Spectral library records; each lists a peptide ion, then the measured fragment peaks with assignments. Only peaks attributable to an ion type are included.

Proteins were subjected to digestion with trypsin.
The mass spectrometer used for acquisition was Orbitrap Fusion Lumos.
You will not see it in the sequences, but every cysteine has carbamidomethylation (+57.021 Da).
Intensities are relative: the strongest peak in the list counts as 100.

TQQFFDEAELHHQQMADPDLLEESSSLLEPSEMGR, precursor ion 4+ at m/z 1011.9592
102.054 5 E immonium
175.118 5 y1+
201.122 3 internal-SL
213.086 5 b2-NH3+
215.139 3 internal-EL-CO
217.082 3 internal-ES
230.113 18 b2+
241.083 4 internal-EE-H2O
243.134 7 internal-EL
259.091 6 internal-EE
314.135 3 internal-EPS
326.169 9 internal-PDL
328.112 7 internal-DPD
338.657 5 y6++
341.144 3 b3-NH3+
358.171 7 b3+
363.182 8 y3+
505.238 4 b4+
568.297 3 internal-PDLLE
579.255 4 y5+
658.295 3 y6-H2O+
676.306 100 y6+
756.986 4 b19+++
787.343 6 y7-H2O+
805.349 52 y7+
918.433 58 y8+
1031.519 16 y9+
1118.547 16 y10+
1125.983 6 b19-H2O++
1126.466 4 b19-NH3++
1183.001 4 b20-NH3++
1205.582 7 y11+
1248.073 9 b21++
1292.612 10 y12+
1312.590 10 b22++
1421.643 4 y13+
1941.844 8 b16+
2039.839 18 b17-NH3+
2056.878 62 b17+
2268.951 55 b19+
2382.041 54 b20+
2495.120 16 b21+
Assignment confidence: 0.99

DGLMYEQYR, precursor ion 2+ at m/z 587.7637
104.053 6 M immonium
136.076 3 Y immonium
145.061 2 a2+
158.092 2 y1-NH3+
173.055 7 b2+
175.119 8 y1+
217.137 4 internal-LM-CO
245.131 1 internal-LM
258.110 1 internal-EQ
258.144 11 a3+
267.116 7 internal-MY-CO
286.139 34 b3+
293.111 2 internal-YE
295.111 2 internal-MY
321.155 3 y2-NH3+
338.182 5 y2+
417.179 2 b4+
421.168 3 internal-YEQ
424.154 1 internal-MYE
449.214 3 y3-NH3+
466.240 13 y3+
577.272 2 y4-H2O+
595.282 33 y4+
740.335 1 y5-H2O+
741.321 4 y5-NH3+
758.345 100 y5+
872.362 2 y6-NH3+
889.385 86 y6+
1002.469 3 y7+
Assignment confidence: 0.99

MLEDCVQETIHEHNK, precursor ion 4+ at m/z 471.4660
101.071 9 Q immonium
104.053 14 M immonium
110.071 22 H immonium
129.102 25 y1-H2O+
130.086 9 y1-NH3+
133.043 14 C(cam) immonium
147.113 11 y1+
187.144 9 internal-TI-CO
215.139 8 internal-TI
217.137 46 a2+
243.133 9 internal-LE
245.131 25 b2+
261.155 23 y2+
267.109 10 internal-HE
276.064 10 internal-DC
358.158 13 internal-LED
374.175 26 b3+
387.098 17 internal-EDC-H2O
389.203 9 y6++
398.214 23 y3+
405.108 12 internal-EDC
489.200 28 b4+
509.244 8 y4-H2O+
527.256 26 y4+
559.275 26 y9-H2O++
647.290 10 y5-NH3+
649.227 17 b5+
664.315 62 y5+
777.396 8 y6+
878.446 35 y7+
989.470 31 y8-H2O+
1007.489 28 y8+
1118.523 100 y9-NH3+
1135.547 17 y9+
Assignment confidence: 0.99